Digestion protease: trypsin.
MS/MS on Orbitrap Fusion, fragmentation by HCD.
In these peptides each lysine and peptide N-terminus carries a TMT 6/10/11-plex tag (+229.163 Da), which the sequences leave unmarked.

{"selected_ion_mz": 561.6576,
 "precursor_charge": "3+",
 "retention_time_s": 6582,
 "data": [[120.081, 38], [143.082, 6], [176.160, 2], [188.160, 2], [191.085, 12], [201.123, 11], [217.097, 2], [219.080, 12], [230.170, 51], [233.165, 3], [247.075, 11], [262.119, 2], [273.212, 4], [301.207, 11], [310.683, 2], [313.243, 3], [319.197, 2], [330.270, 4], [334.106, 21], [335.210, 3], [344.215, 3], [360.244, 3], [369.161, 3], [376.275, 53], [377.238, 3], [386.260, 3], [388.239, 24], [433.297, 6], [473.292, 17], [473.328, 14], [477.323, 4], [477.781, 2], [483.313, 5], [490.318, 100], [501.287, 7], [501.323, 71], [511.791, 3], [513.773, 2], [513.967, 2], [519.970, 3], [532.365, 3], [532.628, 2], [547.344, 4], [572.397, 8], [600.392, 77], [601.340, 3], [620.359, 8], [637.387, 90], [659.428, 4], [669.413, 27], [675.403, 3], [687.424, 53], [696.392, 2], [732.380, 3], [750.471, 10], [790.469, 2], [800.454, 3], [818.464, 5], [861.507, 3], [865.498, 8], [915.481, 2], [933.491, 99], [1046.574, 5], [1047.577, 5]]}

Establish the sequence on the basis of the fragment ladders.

Precursor m/z 561.6576, charge 3+, neutral mass 1681.951 Da.

y series, read from the C-terminus, beginning at water plus a proton (19.018):
y1 376.275: +357.257 = K(+229.16)
y2 490.318: +114.043 = N
y3 637.387: +147.069 = F
y4 750.471: +113.084 = L/I
y5 865.498: +115.027 = D
From the end of the y ladder to the whole peptide (MH+): 817.46 = a stretch that the mass alone does not identify

Start at 1.007 (a proton) and follow the b series from the N-terminus:
b1 301.207: +300.200 = A with the terminal +229.16
b2 388.239: +87.032 = S
b3 501.323: +113.084 = L/I
b4 600.392: +99.069 = V
b5 687.424: +87.032 = S
b6 818.464: +131.040 = M
b7 933.491: +115.027 = D
b8 1046.574: +113.083 = L/I
Going from the last b ion to the whole peptide (MH+ minus water): 618.37 = a stretch that the mass alone does not identify

Calculated mass 1681.948 Da; matched peptide ASLVSMDIFNK. The mass differences alone cannot distinguish L from I.

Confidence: very high
Peak labels: y1 (376.275), y2 (490.318), y3 (637.387), y3 2+ (319.197), y4 (750.471), y5 (865.498), b1 (301.207), b2 (388.239), b3 (501.323), b4 (600.392), b5 (687.424), b6 (818.464), b7 (933.491), b8 (1046.574), y2-NH3 (473.292), y3-NH3 (620.359), y3-NH3 2+ (310.683), b3-H2O (483.313), b5-H2O (669.413), b6-H2O (800.454), b7-H2O (915.481), a1 (273.212), a2 (360.244), a3 (473.328), a4 (572.397), a5 (659.428), a6 (790.469), int(SM-CO) (191.085), int(SL) (201.123), int(SM) (219.080), int(MD) (247.075), int(FN) (262.119), int(SMD) (334.106), imm F (120.081), intact tag (230.170), b8 isotope (1047.577)